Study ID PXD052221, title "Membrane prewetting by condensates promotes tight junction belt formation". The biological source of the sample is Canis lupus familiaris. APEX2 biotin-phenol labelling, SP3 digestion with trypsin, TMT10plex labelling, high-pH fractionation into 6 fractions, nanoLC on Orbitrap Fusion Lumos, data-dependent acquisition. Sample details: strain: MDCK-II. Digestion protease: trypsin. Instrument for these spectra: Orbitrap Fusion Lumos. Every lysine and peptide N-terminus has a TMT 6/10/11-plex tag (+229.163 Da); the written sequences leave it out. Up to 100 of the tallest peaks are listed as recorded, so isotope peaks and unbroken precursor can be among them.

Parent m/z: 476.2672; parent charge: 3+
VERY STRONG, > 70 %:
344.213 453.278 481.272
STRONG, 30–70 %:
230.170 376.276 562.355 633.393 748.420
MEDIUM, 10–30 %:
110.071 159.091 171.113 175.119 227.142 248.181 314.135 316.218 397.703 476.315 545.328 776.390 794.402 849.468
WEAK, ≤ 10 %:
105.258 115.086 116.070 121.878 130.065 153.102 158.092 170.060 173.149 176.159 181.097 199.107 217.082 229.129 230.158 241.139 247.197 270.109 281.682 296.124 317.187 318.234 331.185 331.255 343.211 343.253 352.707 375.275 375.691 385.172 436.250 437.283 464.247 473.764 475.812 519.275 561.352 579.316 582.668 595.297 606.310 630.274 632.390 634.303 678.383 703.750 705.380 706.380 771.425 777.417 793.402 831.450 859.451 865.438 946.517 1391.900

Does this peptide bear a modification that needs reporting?
No, none.

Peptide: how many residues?
Residue count: 8.

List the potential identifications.
NHPTDAWK [0.99]

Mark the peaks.
b2 481.272, b1 344.213, a2 453.278, y1 376.276, intact tag 230.170, y2 562.355, y3 633.393, y4 748.420, b5 794.402, int PTD 314.135, b5 2+ 397.703, b5-H2O 776.390, immonium H 110.071, y5 849.468, immonium W 159.091, int PT-CO 171.113, a1 316.218, y2-NH3 545.328, int PTD-H2O 296.124, b2 2+ 241.139, b2-NH3 464.247, b4-H2O 2+ 331.185, int PT-H2O 181.097, int PT 199.107, b6 865.438, y6 946.517, y5-H2O 831.450, int PTDA 385.172, int TD 217.082, y6 2+ 473.764, y2 2+ 281.682